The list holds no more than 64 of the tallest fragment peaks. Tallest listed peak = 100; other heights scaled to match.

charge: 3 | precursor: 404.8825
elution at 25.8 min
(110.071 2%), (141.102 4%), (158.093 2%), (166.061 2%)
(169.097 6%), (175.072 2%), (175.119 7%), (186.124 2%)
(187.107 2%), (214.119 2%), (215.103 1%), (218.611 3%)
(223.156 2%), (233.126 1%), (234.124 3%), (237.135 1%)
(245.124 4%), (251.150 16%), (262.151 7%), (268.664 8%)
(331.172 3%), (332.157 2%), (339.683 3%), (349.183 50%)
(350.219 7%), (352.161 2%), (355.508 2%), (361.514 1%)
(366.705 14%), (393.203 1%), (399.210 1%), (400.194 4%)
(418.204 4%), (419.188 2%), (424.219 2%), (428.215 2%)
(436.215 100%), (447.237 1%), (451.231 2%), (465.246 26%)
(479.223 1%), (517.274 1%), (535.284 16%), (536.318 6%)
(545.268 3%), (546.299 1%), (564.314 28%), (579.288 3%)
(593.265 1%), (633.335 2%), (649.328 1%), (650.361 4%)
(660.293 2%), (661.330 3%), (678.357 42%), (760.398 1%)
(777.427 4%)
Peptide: LHVDVNVSSSR
ID confidence: very strong
PTMs: none; Calculated monoisotopic mass: 1211.6258 Da; Error: -0.1 ppm; Intensity explained: 88%; Residues the ladder does not order: L1-H2
Peak labels: 110.071: H immonium, 158.093: y1-NH3, 169.097: internal VS-H2O, 175.072: internal SS, 175.119: y1, 186.124: internal VN-CO, 187.107: internal VS, 214.119: internal VN, 215.103: internal VD, 218.611: y4²⁺, 223.156: a2, 233.126: b4²⁺, 237.135: internal HV, 245.124: y2-NH3, 251.150: b2, 262.151: y2, 331.172: y3-H2O, 332.157: y3-NH3, 339.683: b6²⁺, 349.183: y3, 350.219: b3, 352.161: internal HVD, 399.210: p-NH3³⁺, 418.204: y4-H2O, 419.188: y4-NH3, 424.219: b8-NH3²⁺, 428.215: internal VDVN, 436.215: y4, 447.237: b4-H2O, 451.231: internal HVDV, 465.246: b4, 517.274: y5-H2O, 535.284: y5, 536.318: a5, 546.299: b5-H2O, 564.314: b5, 649.328: y6, 650.361: a6, 661.330: b6-NH3, 678.357: b6, 760.398: b7-NH3, 777.427: b7

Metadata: The spectra were recorded with HCD fragmentation. The peptides are synthetic standards.